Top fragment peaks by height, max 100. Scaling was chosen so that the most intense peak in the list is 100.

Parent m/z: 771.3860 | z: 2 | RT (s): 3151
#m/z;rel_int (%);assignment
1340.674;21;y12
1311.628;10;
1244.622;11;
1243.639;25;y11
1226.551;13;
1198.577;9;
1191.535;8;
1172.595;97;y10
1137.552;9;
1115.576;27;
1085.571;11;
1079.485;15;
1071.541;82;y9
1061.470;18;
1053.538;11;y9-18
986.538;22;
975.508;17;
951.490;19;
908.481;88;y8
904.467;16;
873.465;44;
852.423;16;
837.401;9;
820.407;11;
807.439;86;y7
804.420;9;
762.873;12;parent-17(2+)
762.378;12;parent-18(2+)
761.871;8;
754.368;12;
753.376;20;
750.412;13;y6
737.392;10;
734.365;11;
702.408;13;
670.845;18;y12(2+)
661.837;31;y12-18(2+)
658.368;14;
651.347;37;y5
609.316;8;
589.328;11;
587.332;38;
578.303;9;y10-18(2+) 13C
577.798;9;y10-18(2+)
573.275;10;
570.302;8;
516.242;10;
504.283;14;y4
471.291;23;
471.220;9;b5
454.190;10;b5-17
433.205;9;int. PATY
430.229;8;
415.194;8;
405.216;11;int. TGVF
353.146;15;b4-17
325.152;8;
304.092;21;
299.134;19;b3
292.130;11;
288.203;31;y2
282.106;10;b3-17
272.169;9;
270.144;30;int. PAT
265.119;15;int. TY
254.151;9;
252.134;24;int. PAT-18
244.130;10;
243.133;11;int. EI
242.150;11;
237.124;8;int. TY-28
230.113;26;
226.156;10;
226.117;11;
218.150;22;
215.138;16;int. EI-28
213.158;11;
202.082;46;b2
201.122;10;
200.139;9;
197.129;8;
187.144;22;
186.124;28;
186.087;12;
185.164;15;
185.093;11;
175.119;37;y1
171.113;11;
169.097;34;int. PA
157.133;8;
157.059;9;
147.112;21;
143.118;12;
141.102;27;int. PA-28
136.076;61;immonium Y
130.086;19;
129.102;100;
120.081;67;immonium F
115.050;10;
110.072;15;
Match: SNPATYTGVFSEIR
Reliability: 99%
Chemical formula: C68H104N18O23
Calculated monoisotopic mass: 1540.7522 Da
Precursor error: +3.4 ppm
Share of listed intensity explained: 52%
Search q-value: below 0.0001

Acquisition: This sample is of Maribacter sp. MAR_2009_72 origin. Conditions of this sample: strain: MAR_2009_72 (DSM 29384); material: cells; medium: HaHa_100V with 0.3 g/L casamino acids; treatment: galactose; dose: 2 g/L; time: harvest at OD600 0.25. Protein cleavage by trypsin. Acquisition: HCD on Q Exactive HF.